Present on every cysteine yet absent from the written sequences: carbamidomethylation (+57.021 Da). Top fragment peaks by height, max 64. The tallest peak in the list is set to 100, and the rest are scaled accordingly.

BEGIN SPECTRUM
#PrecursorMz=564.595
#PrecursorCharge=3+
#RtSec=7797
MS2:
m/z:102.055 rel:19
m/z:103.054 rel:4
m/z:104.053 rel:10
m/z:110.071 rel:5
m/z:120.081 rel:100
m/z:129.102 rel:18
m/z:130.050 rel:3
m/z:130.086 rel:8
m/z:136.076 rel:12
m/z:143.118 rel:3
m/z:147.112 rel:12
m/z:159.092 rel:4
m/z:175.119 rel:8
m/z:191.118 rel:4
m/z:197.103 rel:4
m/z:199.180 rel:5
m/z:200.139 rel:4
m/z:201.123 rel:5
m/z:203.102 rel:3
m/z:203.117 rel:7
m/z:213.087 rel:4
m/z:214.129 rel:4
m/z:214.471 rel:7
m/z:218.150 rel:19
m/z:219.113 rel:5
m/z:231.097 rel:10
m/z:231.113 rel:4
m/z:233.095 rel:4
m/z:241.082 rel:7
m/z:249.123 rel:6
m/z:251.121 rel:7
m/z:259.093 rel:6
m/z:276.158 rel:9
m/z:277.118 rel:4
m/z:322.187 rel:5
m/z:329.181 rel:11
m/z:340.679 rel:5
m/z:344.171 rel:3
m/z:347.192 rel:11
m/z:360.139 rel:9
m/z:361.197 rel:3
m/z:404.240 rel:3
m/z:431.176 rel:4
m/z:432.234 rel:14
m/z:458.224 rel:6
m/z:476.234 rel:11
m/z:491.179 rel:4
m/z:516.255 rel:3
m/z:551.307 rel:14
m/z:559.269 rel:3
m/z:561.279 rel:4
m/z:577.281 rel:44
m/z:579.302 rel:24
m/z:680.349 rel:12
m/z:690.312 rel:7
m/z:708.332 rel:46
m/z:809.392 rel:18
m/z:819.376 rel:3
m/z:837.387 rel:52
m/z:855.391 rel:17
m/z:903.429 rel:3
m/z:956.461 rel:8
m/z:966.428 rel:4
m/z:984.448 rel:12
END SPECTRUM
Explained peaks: no assignments
Shortlist: not identified
Observed mass: 1690.763 Da

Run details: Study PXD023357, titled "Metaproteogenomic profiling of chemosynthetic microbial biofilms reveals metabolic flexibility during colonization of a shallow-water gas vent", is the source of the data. Conditions of this sample: organism: microbial mat metagenome (Epsilon- and Gammaproteobacteria); material: filamentous microbial biofilm; setting: shallow-water marine gas vent, about 3 m depth; extract: total protein, Laemmli buffer and urea, in-gel trypsin digest; method: label-free nanoLC-MS/MS, C18, Q Exactive HF, data-dependent acquisition. The proteins had been digested by trypsin.